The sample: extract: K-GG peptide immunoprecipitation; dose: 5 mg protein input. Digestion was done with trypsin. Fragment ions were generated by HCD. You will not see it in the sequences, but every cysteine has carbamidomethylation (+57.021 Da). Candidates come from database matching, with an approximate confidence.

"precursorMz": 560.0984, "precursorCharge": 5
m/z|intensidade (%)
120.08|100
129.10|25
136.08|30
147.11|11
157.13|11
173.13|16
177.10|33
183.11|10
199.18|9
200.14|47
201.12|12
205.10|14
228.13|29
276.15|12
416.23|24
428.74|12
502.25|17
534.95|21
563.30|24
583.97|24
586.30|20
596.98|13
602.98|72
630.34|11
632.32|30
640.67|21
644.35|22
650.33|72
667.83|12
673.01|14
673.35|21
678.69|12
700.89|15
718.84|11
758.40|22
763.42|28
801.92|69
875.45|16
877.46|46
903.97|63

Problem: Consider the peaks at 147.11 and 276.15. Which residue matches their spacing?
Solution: Gap of 129.04 observed, consistent with residue mass 129.04 for glutamate (E).

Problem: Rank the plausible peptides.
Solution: KGMVFSINLGFSDLTNKEGKKPEEK - 0.99

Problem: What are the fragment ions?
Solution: 120.08 imm. F, 129.10 y1-H2O+, 147.11 y1+, 173.13 internal-SI-CO, 177.10 internal-GF-CO, 183.11 internal-SI-H2O, 200.14 internal-IN-CO, 201.12 internal-SI, 205.10 internal-GF, 228.13 internal-IN, 276.15 y2+, 416.23 b4+, 502.25 y4+, 534.95 y14+++, 563.30 b5+, 583.97 y15+++, 602.98 y16+++, 630.34 y5+, 632.32 b6-H2O+, 640.67 y17+++, 644.35 y11++, 650.33 b6+, 678.69 y18+++, 700.89 y12++, 758.40 y13++, 763.42 b7+, 801.92 y14++, 875.45 y15++, 877.46 b8+, 903.97 y16++

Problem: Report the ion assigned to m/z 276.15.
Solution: The peak at m/z 276.15 is assigned to y2+, which represents the last 2 residues (EK), charge 1+.

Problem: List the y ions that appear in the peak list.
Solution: y1, y2, y4, y5, y11, y12, y13, y14, y15, y16, y17 and y18.